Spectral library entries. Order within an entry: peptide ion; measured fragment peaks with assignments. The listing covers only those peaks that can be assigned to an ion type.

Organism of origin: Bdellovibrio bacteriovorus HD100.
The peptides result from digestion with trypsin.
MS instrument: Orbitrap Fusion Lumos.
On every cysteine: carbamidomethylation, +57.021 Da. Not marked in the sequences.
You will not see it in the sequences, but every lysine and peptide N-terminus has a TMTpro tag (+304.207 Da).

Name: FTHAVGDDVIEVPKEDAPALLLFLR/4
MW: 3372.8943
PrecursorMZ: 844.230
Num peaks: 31
110.071 14 H immonium
336.692 8 b3-H2O(2+)
345.698 64 b3(2+)
381.216 58 b4(2+)
387.150 8 VGDD internal
430.750 19 b5(2+)
452.282 6 b1
459.261 7 b6(2+)
516.774 16 b7(2+)
535.319 6 b2-H2O
553.329 24 b2
574.287 100 b8(2+)
623.821 40 b9(2+)
661.439 4 y5
680.363 12 b10(2+)
690.388 13 b3
744.884 19 b11(2+)
761.424 10 b4
774.430 9 PKED internal
860.491 4 b5
894.039 81 y13(2+)
942.611 14 y8
943.575 18 y14(2+)
999.091 4 y15-H2O(2+)
1008.094 16 y15(2+)
1013.650 21 y9
1064.636 16 y16(2+)
1114.170 4 y17(2+)
1128.672 6 y10
1257.712 12 y11
1787.070 12 y13
Estimated confidence: 99%

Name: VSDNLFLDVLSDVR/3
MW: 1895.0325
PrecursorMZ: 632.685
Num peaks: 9
120.081 39 F immonium
274.187 57 y2
491.311 31 b2
589.330 30 y5
606.336 29 b3
720.383 100 b4
803.422 49 y7
833.472 53 b5
916.512 28 y8
Estimated confidence: 99%

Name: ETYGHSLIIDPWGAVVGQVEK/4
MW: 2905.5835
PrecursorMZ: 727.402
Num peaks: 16
451.319 100 y1
490.244 19 b6(2+)
537.781 11 b7-H2O(2+)
546.785 18 b7(2+)
580.364 41 y2
603.327 27 b8(2+)
659.869 13 b9(2+)
679.428 14 y3
717.382 48 b10(2+)
765.910 10 b11(2+)
807.491 15 y4
864.512 16 y5
887.459 13 b13(2+)
922.978 12 b14(2+)
923.475 18 b14(2+) 13C
1433.760 12 b10
Estimated confidence: 99%